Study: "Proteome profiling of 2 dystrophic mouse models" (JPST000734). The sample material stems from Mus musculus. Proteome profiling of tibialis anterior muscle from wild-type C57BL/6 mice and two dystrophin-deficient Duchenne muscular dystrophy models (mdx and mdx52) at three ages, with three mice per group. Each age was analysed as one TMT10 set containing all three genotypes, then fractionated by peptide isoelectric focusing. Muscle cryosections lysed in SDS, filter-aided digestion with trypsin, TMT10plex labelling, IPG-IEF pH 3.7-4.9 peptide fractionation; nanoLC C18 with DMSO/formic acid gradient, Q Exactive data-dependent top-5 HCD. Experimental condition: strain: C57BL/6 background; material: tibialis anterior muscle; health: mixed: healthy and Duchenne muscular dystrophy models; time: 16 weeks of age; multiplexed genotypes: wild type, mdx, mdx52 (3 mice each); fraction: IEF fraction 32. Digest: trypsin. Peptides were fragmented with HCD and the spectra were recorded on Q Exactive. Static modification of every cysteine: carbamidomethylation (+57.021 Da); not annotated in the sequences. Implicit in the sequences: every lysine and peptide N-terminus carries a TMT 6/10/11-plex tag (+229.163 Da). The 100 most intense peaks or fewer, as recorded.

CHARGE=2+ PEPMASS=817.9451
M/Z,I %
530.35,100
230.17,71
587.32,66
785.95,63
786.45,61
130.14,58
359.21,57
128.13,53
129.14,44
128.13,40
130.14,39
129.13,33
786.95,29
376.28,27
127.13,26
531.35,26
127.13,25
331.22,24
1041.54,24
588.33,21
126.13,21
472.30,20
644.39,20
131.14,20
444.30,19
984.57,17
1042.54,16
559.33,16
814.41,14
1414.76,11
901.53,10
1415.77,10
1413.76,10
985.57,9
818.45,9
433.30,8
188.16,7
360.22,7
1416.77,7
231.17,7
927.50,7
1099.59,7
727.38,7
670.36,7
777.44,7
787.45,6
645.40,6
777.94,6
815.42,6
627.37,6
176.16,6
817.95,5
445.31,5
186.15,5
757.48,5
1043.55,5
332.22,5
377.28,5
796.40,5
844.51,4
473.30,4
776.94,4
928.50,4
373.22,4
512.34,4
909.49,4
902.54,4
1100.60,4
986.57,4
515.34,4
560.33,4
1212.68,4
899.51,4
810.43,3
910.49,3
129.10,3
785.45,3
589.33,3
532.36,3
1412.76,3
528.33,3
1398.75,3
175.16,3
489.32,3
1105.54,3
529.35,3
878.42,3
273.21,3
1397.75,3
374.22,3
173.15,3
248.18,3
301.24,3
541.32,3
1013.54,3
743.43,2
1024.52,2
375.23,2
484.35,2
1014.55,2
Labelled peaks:
376.28,y1 +K
433.30,y2 +G
530.35,y3 +P
644.39,y4 +N
757.48,y5 +L
844.51,y6 +S
901.53,y7 +G
359.21,b1 +E
472.30,b2 +I
587.32,b3 +D
878.42,b6 +M(+15.99)GS
1105.54,b8 +LN
512.34,y3-H2O
627.37,y4-NH3
984.57,y8-CH4SO
1099.59,y9-CH4SO
1212.68,y10-CH4SO
670.36,b4-CH4SO
727.38,b5-CH4SO
814.41,b6-CH4SO
927.50,b7-CH4SO
1041.54,b8-CH4SO
331.22,a1
444.30,a2
559.33,a3
785.95,p-CH4SO²⁺
817.95,p²⁺
230.17,cleaved tag
126.13,reporter ion
127.13,reporter ion
127.13,reporter ion
128.13,reporter ion
128.13,reporter ion
129.13,reporter ion
129.14,reporter ion
130.14,reporter ion
130.14,reporter ion
131.14,reporter ion
231.17,cleaved tag 13C
332.22,a1 13C
360.22,b1 13C
377.28,y1 13C
445.31,a2 13C
473.30,b2 13C
531.35,y3 13C
532.36,y3 13C2
560.33,a3 13C
588.33,b3 13C
589.33,b3 13C2
645.40,y4 13C
786.45,p-CH4SO²⁺ 13C
786.95,p-CH4SO²⁺ 13C2
787.45,p-CH4SO²⁺ 13C3
815.42,b6-CH4SO 13C
818.45,p²⁺ 13C
902.54,y7 13C
928.50,b7-CH4SO 13C
985.57,y8-CH4SO 13C
986.57,y8-CH4SO 13C2
1042.54,b8-CH4SO 13C
1043.55,b8-CH4SO 13C2
1100.60,y9-CH4SO 13C
Proposed sequence: EIDM(+15.99)GSLNPGK [firm, 99%]
PTMs: oxidation on M4
Backbone bonds with an ion: 10 of 10
From protein: Hexokinase-2 (Hk2, O08528)
Taxon: Mus musculus
Precursor neutral mass: 1633.876 Da